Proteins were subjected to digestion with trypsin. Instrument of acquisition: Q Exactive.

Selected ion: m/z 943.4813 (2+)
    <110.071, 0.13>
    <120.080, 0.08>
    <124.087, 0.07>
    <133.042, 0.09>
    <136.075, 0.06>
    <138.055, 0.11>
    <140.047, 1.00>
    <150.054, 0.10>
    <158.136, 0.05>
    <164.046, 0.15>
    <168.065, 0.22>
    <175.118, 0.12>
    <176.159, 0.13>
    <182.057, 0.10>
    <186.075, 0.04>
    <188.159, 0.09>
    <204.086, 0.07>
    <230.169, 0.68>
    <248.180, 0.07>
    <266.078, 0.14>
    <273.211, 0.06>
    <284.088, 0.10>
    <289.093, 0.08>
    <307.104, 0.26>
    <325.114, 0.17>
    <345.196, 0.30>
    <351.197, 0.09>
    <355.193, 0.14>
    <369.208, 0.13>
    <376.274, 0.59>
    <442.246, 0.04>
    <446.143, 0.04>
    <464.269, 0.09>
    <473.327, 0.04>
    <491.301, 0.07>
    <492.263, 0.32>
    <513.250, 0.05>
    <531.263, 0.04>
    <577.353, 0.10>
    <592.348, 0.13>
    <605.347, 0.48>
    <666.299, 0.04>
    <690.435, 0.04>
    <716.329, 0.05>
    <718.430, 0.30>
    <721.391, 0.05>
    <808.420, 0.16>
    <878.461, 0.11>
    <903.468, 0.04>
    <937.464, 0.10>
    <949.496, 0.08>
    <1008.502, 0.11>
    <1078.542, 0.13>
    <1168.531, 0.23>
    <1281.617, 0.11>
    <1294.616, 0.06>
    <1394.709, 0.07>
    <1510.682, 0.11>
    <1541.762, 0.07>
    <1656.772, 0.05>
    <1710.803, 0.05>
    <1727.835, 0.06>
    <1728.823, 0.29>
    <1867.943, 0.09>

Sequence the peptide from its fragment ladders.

The neutral mass is 1884.948 Da for the 2+ precursor at m/z 943.4813.

Series: y; read from: C-terminus; start: water plus a proton (19.018):
y1 376.274: +357.256 = K(+229.16)
y2 491.301: +115.027 = D
y3 592.348: +101.047 = T
y4 721.391: +129.043 = E
y5 808.420: +87.029 = S
y6 937.464: +129.044 = E
y7 1008.502: +71.038 = A
y8 1168.531: +160.029 = C(+57.02)
y9 1281.617: +113.086 = L/I
y10 1394.709: +113.092 = L/I
y11 1541.762: +147.053 = F
From the last y ion up to MH+: 344.19 = D with the terminal +229.16

The b series goes from the N-terminus, and its starting value is a proton (1.007):
b1 345.196: +344.189 = D with the terminal +229.16
b2 492.263: +147.067 = F
b3 605.347: +113.084 = L/I
b4 718.430: +113.083 = L/I
b5 878.461: +160.031 = C(+57.02)
b6 949.496: +71.035 = A
b7 1078.542: +129.046 = E
b9 1294.616: +216.074 = possibly D + T, or E + S (order not shown)
b11 1510.682: +216.066 = possibly D + T, or E + S (order not shown)
From the end of the b ladder to the whole peptide (MH+, less water): 357.26 = K(+229.16)

The match is [+229.1629]-DFLIC[+57.0215]AESETDK[+229.1629] (calculated mass 1884.954 Da). Telling L from I takes more than these masses.

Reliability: confident
Peak labels: {"376.274": "y1 +K[+229.1629]", "491.301": "y2 +D", "592.348": "y3 +T", "721.391": "y4 +E", "808.420": "y5 +S", "937.464": "y6 +E", "1008.502": "y7 +A", "1168.531": "y8 +C[+57.0215]", "1281.617": "y9 +I", "1394.709": "y10 +L", "1541.762": "y11 +F", "345.196": "b1 +[+229.1629]-D", "492.263": "b2 +F", "605.347": "b3 +L", "718.430": "b4 +I", "878.461": "b5 +C[+57.0215]", "949.496": "b6 +A", "1078.542": "b7 +E", "1294.616": "b9 +SE", "1510.682": "b11 +TD", "464.269": "a2", "577.353": "a3", "690.435": "a4", "120.080": "immonium F", "133.042": "immonium C(cam)", "230.169": "intact tag"}